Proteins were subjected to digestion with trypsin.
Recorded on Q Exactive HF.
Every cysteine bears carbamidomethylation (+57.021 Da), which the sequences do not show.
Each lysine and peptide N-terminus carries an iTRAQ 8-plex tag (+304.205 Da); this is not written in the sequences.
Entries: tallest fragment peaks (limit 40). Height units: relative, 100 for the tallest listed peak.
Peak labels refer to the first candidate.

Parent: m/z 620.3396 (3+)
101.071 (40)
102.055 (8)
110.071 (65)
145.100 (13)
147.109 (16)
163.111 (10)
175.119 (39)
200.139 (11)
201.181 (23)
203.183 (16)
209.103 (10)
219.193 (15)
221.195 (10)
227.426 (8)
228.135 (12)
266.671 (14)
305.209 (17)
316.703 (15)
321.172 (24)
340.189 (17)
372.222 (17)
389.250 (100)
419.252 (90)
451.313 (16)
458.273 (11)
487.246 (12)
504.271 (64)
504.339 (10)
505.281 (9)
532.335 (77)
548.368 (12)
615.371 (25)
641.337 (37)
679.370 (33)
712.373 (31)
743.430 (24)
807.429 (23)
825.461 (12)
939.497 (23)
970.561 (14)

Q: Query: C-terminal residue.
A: Arginine [R].

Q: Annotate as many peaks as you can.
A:
* 389.250 = y3
* 419.252 = b1
* 532.335 = b2
* 110.071 = imm(H)
* 504.271 = y4
* 101.071 = imm(Q)
* 175.119 = y1
* 641.337 = y5
* 679.370 = b3
* 712.373 = y6
* 615.371 = b3-CH4SO
* 321.172 = y5++
* 743.430 = b4-CH4SO
* 807.429 = b4
* 939.497 = y8
* 372.222 = y3-NH3
* 305.209 = cleaved tag
* 970.561 = b6-CH4SO
* 825.461 = y7
* 487.246 = y4-NH3
* 228.135 = LN internal
* 200.139 = LN-CO internal
* 504.339 = a2
* 209.103 = AH internal

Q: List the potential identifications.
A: NLM[Oxidation]QLNLAHN[Deamidated]TLR [99%]